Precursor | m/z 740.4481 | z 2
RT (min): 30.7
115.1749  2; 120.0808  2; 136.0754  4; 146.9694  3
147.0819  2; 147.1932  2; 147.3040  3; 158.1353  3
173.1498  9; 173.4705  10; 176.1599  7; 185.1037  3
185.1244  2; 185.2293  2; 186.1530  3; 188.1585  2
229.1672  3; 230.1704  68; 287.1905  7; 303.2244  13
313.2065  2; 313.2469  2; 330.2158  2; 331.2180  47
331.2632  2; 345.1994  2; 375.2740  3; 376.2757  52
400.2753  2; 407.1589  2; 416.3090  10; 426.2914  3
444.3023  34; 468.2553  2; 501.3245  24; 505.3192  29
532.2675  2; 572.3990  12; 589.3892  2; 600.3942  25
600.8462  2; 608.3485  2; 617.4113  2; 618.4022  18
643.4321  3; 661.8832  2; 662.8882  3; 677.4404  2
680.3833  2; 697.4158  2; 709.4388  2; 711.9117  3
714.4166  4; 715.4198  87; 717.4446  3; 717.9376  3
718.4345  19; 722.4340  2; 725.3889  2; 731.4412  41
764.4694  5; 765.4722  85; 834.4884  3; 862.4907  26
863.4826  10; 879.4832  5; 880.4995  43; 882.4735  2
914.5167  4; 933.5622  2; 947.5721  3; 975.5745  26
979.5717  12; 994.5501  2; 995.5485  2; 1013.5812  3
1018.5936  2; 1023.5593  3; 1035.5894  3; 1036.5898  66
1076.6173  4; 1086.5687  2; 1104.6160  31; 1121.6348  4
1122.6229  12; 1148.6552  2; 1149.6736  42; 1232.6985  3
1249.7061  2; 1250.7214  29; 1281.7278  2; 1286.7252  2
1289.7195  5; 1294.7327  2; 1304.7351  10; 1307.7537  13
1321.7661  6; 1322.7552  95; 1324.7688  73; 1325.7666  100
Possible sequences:
1. (+229.16)-TIGVDFLEK(+229.16) (almost certain)
Chemical formula: C63[13C]8H116N12[15N]2O19 | Cleavages seen: 8 of 8 | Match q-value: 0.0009 | Source protein: Uncharacterized protein (CHLRE_06g262850v5, A8HX77) | Species: Chlamydomonas reinhardtii | Order taken from the database: none
Fragment assignments: 376.28 [y1] | 505.32 [y2] | 618.40 [y3] | 765.47 [y4] | 880.50 [y5] | 979.57 [y6] | 1036.59 [y7] | 1149.67 [y8] | 331.22 [b1] | 444.30 [b2] | 501.32 [b3] | 600.39 [b4] | 715.42 [b5] | 862.49 [b6] | 975.57 [b7] | 1104.62 [b8] | 426.29 [b2-H2O] | 697.42 [b5-H2O] | 303.22 [a1] | 416.31 [a2] | 572.40 [a4] | 834.49 [a6] | 947.57 [a7] | 1076.62 [a8] | 731.44 [precursor-H2O++] | 120.08 [imm. F] | 230.17 [intact tag]

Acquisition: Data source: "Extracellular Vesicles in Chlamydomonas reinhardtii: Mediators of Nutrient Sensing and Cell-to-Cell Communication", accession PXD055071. The sample was prepared from Chlamydomonas reinhardtii. Recorded for this sample: material: extracellular vesicles from culture medium. enzyme=trypsin. MS/MS on Orbitrap Fusion, fragmentation by HCD.